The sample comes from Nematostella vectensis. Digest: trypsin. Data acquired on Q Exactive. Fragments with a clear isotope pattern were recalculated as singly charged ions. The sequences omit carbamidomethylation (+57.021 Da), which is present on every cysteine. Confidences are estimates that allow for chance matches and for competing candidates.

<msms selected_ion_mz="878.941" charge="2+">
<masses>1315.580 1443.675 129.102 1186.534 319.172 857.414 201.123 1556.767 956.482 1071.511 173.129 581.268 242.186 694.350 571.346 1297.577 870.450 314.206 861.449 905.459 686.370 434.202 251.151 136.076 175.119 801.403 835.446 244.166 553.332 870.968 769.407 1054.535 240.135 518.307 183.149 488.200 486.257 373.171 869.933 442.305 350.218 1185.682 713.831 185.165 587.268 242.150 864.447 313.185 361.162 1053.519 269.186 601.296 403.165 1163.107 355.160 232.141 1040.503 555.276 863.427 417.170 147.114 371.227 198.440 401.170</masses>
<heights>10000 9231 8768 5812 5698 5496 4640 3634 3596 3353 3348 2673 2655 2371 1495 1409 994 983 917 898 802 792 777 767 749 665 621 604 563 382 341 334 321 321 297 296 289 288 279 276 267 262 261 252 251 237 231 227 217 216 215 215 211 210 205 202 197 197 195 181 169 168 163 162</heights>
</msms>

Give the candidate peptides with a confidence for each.
  SLLKEDDVYIFDSGR (almost certain, 99%)

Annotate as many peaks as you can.
y11	1315.58
y12	1443.68
y10	1186.53
y3	319.17
y7	857.41
b2	201.12
y13	1556.77
y8	956.48
y9	1071.51
a2	173.13
y5	581.27
internal-LK	242.19
y6	694.35
b5	571.35
y11-H2O	1297.58
b3	314.21
b6	686.37
y4	434.20
Imm-Y	136.08
y1	175.12
b7	801.40
b5-H2O	553.33
internal-KEDD	488.20
internal-LKED	486.26
internal-KED	373.17
precursor-H2O^2+	869.93
b4	442.31
y12-NH3^2+	713.83
internal-KED-H2O	355.16
y2	232.14
y4-NH3	417.17
internal-LKE	371.23

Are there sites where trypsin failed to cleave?
Total missed: 1 (after K4).

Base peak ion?
The peak at m/z 1315.580 is the ion y11, which here means the last 11 residues (EDDVYIFDSGR), charge 1+.